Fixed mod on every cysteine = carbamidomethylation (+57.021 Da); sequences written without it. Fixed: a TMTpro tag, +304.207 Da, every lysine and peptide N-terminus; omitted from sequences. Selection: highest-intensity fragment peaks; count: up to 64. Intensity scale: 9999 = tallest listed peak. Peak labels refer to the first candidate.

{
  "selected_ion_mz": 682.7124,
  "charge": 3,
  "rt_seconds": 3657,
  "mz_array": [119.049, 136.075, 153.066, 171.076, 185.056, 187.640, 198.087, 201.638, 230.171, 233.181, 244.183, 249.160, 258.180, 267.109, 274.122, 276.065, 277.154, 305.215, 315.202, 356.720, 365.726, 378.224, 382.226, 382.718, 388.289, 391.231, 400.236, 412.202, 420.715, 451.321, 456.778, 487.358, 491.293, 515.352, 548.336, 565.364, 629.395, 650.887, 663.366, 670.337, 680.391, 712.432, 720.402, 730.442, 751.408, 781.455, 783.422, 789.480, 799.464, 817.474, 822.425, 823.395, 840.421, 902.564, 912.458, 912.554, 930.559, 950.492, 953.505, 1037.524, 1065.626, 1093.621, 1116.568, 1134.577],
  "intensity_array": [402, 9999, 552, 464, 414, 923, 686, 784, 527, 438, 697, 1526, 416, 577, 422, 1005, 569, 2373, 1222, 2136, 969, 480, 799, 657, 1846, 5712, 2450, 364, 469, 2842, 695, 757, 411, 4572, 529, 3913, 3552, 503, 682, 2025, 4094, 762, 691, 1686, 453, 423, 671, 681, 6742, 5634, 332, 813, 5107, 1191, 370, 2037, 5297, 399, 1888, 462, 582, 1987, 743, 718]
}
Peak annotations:
ion	m/z
y1	451.321
y2	565.364
y3	680.391
y4	840.421
y4^2+	420.715
y5	953.505
y6	1116.568
b2	515.352
b3	629.395
b4	730.442
b5	817.474
b6	930.559
b7	1093.621
y2-NH3	548.336
y3-NH3	663.366
y4-NH3	823.395
y4-NH3^2+	412.202
b4-H2O	712.432
b5-H2O	799.464
b6-H2O	912.554
a2	487.358
a5	789.480
a6	902.564
a7	1065.626
internal LY-CO	249.160
internal LC	274.122
internal CD	276.065
internal LY	277.154
Imm-Y	136.075
cleaved tag	305.215
Assignment: PINTSLYLCDNK 0.99
Mods: only the fixed ones
Chemical formula: C78[13C]14H150N18[15N]4O27S
Theoretical neutral mass: 2045.1113 Da
Intensity explained: 70%
Bonds covered: 10 of 11
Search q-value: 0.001
Source protein: Eukaryotic peptide chain release factor subunit 1 (ETF1, P62495)
Residues: 119-130
Order not shown by the fragments: P1-I2

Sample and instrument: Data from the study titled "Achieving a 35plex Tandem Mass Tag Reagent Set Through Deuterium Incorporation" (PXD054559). The sample under study is from Homo sapiens. Experimental condition: material: cells. Protein cleavage by trypsin. The fragmentation method was HCD.